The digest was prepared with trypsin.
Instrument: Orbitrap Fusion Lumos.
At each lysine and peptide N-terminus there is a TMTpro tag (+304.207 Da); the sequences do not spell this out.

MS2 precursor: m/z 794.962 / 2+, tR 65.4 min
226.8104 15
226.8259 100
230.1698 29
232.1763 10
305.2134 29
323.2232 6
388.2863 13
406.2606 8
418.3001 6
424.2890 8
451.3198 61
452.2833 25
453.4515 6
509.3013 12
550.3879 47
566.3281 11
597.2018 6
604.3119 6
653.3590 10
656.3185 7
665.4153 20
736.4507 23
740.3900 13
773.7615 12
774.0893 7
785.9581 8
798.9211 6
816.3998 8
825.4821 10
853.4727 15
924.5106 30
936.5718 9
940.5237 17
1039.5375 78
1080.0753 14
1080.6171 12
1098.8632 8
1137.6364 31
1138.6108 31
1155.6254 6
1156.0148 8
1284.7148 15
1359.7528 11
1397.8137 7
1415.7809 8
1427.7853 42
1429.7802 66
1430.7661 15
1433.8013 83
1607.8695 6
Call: FGGSSLADVK
Confidence: very high
Modifications: only the fixed ones
Molecular formula: C59[13C]14H119N13[15N]4O21
Calculated mass: 1587.9118 Da
Share of listed intensity explained: 47%
Bond coverage: 9 of 9
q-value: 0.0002
Neutral mass: 1587.909 Da
Fragment assignments: cleaved tag 305.2134, a1 424.2890, y1 451.3198, b1 452.2833, b2 509.3013, y2 550.3879, b3 566.3281, b4 653.3590, y3 665.4153, y4 736.4507, b5 740.3900, prec-H2O^2+ 785.9581, a6 825.4821, b6 853.4727, b7 924.5106, y6 936.5718, b8 1039.5375, y8 1080.6171, y9 1137.6364, b9 1138.6108